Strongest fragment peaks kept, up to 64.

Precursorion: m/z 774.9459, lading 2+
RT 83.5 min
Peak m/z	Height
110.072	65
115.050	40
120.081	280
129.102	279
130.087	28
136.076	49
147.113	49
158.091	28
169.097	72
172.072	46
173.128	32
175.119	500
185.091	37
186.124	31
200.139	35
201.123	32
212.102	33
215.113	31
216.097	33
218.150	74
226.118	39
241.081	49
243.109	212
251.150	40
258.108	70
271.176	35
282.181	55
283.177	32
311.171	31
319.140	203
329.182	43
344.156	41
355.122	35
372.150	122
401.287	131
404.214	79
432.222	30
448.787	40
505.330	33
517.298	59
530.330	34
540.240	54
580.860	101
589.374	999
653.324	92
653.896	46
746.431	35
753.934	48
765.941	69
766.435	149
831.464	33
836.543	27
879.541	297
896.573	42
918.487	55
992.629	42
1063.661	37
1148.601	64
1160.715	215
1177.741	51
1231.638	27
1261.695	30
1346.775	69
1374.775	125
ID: GGQEPALPLREIIR - confident, 99%
PTMs: none | Chemical formula: C68H117N21O20 | Backbone bonds with an ion: 10 of 13 | Protein's organism: Mus musculus | Neutral mass: 1547.877 Da | Cleavage: one end was not made by the enzyme | Stretches of unproven order: P5-A6, P8-R10
Annotation:
| m/z | ion |
|---|---|
| 115.050 | b2 |
| 158.091 | y1-17 |
| 169.097 | internal PA |
| 175.119 | y1 |
| 215.113 | a3 |
| 243.109 | b3 |
| 258.108 | internal QE |
| 271.176 | y2-17 |
| 282.181 | internal PAL |
| 344.156 | a4 |
| 355.122 | b4-17 |
| 372.150 | b4 |
| 401.287 | y3 |
| 448.787 | y7^2+ |
| 505.330 | y8^2+ |
| 530.330 | y4 |
| 540.240 | b6 |
| 580.860 | y10-17^2+ |
| 589.374 | y10^2+ |
| 653.324 | b7 |
| 653.896 | y11^2+ |
| 746.431 | y13^2+ |
| 765.941 | precursor-18^2+ |
| 766.435 | precursor-17^2+ |
| 879.541 | y7-17 |
| 896.573 | y7 |
| 992.629 | y8-17 |
| 1063.661 | y9-17 |
| 1148.601 | b11 |
| 1160.715 | y10-17 |
| 1177.741 | y10 |
| 1261.695 | b12 |
| 1346.775 | a13 |
| 1374.775 | b13 |

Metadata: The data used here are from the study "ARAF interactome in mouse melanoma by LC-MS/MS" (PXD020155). The biological material was derived from Mus musculus. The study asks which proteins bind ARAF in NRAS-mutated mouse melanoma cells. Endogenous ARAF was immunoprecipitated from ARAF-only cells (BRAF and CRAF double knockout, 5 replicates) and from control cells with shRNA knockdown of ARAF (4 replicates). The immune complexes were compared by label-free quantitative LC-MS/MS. Conditions of this sample: strain: NRAS-mutated mouse melanoma cells; material: cultured melanoma cells; medium: HAM F-12 with 10% fetal bovine serum; extract: anti-ARAF immunoprecipitation, on-bead tryptic digest. The protease used was trypsin. Note that the data were acquired on Q Exactive HF-X with HCD fragmentation.